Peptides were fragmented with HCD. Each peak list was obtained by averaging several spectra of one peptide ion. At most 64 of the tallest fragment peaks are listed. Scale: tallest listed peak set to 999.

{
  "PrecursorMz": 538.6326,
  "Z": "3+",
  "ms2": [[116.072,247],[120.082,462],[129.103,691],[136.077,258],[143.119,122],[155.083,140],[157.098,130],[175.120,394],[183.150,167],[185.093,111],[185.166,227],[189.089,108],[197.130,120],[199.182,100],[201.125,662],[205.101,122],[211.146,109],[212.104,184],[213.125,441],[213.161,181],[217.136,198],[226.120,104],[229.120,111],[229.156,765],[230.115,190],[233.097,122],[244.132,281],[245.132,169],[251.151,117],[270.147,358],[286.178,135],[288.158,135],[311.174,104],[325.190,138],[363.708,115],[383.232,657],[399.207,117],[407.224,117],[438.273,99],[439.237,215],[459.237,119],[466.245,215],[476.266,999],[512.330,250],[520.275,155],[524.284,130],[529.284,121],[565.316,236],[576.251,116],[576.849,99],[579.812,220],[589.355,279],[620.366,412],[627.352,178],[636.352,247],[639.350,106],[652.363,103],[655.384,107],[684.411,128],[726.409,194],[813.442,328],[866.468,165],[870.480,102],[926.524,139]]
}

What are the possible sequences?
QTLLTMLSHLPGFR (confidence 99%)

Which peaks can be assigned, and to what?
120.082 is imm. F, 175.120 is y1, 212.104 is b2-H2O, 230.115 is b2, 325.190 is b3-H2O, 363.708 is y6++, 407.224 is y7++, 438.273 is b4-H2O, 459.237 is y4-NH3, 476.266 is y4, 529.284 is y9++, 579.812 is y10++, 589.355 is y5, 627.352 is y11-H2O++, 636.352 is y11++, 726.409 is y6, 813.442 is y7, 870.480 is b8-H2O, 926.524 is y8

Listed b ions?
b2.

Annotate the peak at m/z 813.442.
Peak at m/z 813.442, assigned y7: the last 7 residues (SHLPGFR), charge 1+.

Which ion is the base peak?
The ion at m/z 476.266 is y4, corresponding to the last 4 residues (PGFR), charge 1+.